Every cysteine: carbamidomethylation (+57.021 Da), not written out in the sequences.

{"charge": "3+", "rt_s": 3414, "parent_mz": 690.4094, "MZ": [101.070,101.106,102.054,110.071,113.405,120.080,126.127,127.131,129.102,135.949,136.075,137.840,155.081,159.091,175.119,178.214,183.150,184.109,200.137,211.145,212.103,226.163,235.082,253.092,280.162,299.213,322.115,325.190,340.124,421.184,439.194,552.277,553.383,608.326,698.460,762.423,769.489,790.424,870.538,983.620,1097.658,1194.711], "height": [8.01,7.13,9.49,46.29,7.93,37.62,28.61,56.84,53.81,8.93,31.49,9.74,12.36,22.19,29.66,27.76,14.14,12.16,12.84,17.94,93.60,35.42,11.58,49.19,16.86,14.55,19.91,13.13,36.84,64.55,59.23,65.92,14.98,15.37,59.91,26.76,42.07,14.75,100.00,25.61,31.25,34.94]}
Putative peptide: DHSVIPLLPNITAPTLVLR, probability 99%
Elemental formula: C95H161N25O26
Theoretical neutral mass: 2068.2045 Da
Precursor error: +0.9 ppm
Intensity explained: 65%
Bonds covered: 12 of 18
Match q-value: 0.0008
Protein's organism: Actinosynnema pretiosum
Residues whose order the peaks leave open: D1-H2, P6-L7, P14-L18
Peak labels: 110.071 (H immonium), 175.119 (y1), 183.150 (internal IP-CO), 184.109 (internal PN-CO), 211.145 (internal IP), 212.103 (internal PN), 235.082 (b2-H2O), 253.092 (b2), 322.115 (b3-H2O), 340.124 (b3), 421.184 (b4-H2O), 439.194 (b4), 552.277 (b5), 698.460 (y6), 762.423 (b7), 769.489 (y7), 870.538 (y8), 983.620 (y9), 1097.658 (y10), 1194.711 (y11)

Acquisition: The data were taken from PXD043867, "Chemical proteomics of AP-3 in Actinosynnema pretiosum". Sample from Actinosynnema pretiosum. The study asks which proteins of the ansamitocin P-3 (AP-3) producer Actinosynnema pretiosum bind its own product. Cell lysates were photo-crosslinked with an AP-3-derived diazirine-alkyne probe (QG-YNE) or a control probe lacking AP-3 (dead-YNE), enriched on streptavidin, and compared by TMT 2-plex in three assays with different UV exposure times. Experimental condition: strain: ATCC 31280; material: mycelium cell lysate; genotype: wild type; extract: photoaffinity probe pull-down, streptavidin enrichment; tmt mix: dead-YNE control probe (126) and QG-YNE AP-3 probe (127). Digested with trypsin. Recorded with HCD fragmentation (instrument: Orbitrap Fusion Lumos).